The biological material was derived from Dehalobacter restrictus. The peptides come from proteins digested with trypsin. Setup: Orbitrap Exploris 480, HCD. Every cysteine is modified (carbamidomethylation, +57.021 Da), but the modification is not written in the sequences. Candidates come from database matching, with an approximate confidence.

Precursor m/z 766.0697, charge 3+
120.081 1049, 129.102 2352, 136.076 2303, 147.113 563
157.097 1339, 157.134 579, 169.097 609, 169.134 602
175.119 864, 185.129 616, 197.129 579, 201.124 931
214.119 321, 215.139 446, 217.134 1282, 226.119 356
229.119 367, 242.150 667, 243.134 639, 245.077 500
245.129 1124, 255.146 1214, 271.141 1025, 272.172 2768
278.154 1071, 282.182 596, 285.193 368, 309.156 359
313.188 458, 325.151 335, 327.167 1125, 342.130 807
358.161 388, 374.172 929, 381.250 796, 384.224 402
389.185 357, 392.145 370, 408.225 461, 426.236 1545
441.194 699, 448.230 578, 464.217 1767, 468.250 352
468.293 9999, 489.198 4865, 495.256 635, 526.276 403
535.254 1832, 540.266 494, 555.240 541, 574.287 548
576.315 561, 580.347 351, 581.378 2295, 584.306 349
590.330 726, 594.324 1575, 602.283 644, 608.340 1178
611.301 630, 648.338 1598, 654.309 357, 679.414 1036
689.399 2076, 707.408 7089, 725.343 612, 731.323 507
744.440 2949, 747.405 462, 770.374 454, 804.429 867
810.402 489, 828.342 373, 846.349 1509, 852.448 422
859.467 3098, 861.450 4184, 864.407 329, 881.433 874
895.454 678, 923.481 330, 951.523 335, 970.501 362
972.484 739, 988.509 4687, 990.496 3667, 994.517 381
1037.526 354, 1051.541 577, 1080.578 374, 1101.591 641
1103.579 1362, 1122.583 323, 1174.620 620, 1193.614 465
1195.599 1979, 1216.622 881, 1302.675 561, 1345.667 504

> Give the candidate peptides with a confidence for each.
1) VPAGTPAIPFEDIEDYLPVPR (prob. 99%)

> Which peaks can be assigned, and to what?
y1+ +R 175.119, y2+ +P 272.172, y4+ +PV 468.293, y5+ +L 581.378, y6+ +Y 744.440, y7+ +D 859.467, y8+ +E 988.509, y9+ +I 1101.591, y10+ +D 1216.622, y11+ +E 1345.667, b2+ +VP 197.129, b5+ +AGT 426.236, b7+ +PA 594.324, b8+ +I 707.408, b10+ +PF 951.523, b11+ +E 1080.578, b12+ +D 1195.599, y2-NH3+ 255.146, y8-H2O+ 970.501, b5-H2O+ 408.225, b7-H2O+ 576.315, b8-H2O+ 689.399, a2+ 169.134, a8+ 679.414, int. AI-CO 157.134, int. PA 169.097, int. AI 185.129, int. DI-CO 201.124, int. IE-CO 215.139, int. PF-CO 217.134, int. PAG 226.119, int. DI 229.119, int. IE 243.134, int. ED 245.077, int. PF 245.129, int. PAI 282.182, int. PAGT 327.167, int. EDI 358.161, int. PFE 374.172, int. FED 392.145, int. PFED 489.198, int. PAGTPA 495.256, int. PFEDI 602.283, int. PFEDIE 731.323, immonium F 120.081, immonium Y 136.076

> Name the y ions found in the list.
y1, y2, y4, y5, y6, y7, y8, y9, y10 and y11.

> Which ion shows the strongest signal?
That's y4+ at m/z 468.293, in other words the last 4 residues (PVPR), charge 1+.

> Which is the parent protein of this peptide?
Repressor LexA (lexA, A0A857DGG8), residues 92 to 112.